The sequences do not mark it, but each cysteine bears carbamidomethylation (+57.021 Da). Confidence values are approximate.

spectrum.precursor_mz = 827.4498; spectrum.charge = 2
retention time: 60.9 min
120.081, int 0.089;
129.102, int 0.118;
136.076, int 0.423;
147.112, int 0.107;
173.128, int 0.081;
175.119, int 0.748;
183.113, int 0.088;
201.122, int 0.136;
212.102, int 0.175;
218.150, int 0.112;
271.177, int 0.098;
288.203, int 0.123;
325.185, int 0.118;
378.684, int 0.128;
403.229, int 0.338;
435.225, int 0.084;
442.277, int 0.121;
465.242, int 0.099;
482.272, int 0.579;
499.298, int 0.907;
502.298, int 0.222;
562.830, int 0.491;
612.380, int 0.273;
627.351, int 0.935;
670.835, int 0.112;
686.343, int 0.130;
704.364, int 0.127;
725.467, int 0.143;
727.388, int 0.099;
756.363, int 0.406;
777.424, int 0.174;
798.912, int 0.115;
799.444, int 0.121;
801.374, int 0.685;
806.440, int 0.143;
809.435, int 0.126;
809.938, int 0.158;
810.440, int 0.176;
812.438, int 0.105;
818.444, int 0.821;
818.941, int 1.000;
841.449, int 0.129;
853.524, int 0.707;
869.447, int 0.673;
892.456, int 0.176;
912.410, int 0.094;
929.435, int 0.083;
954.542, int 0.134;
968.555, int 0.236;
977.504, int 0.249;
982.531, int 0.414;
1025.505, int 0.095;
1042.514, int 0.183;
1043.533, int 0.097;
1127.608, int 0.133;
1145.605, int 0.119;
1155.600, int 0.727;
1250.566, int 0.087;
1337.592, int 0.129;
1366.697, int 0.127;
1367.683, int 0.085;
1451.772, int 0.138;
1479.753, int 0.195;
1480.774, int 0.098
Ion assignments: y1 +R (175.119), y2 +L (288.203), y4 +PN (499.298), y5 +L (612.380), y6 +L (725.467), y7 +Q (853.524), y8 +D (968.555), y9(2+) +R (562.830), y10(2+) +E (627.351), y12(2+) +AE (727.388), b2 +LS (201.122), b6 (686.343), b7 +D (801.374), b8 +Q (929.435), b9 +L (1042.514), b10 +L (1155.600), b12 +PN (1366.697), y2-17 (271.177), y4-17 (482.272), b2-18 (183.113), b8-17 (912.410), a2 (173.128), a10 (1127.608), parent-18(2+) (818.444), parent-17(2+) (818.941), internal PN (212.102), internal LPN (325.185)
Assignment: LSAEERDQLLPNLR - 99%
PTMs: none
Monoisotopic mass: 1652.8846 Da
Share of listed intensity explained: 61%
Bonds covered: 10 of 13
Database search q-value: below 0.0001
Protein: Pterin-4-alpha-carbinolamine dehydratase (Pcbd1, P61458)
Order not shown by the fragments: L1-S2, A3-E4, P11-N12

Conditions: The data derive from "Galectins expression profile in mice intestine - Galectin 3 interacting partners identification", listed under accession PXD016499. Source species: Mus musculus. Experimental condition: strain: C57BL/6; material: jejunum enterocytes. Protease used: trypsin. Fragmentation method: HCD.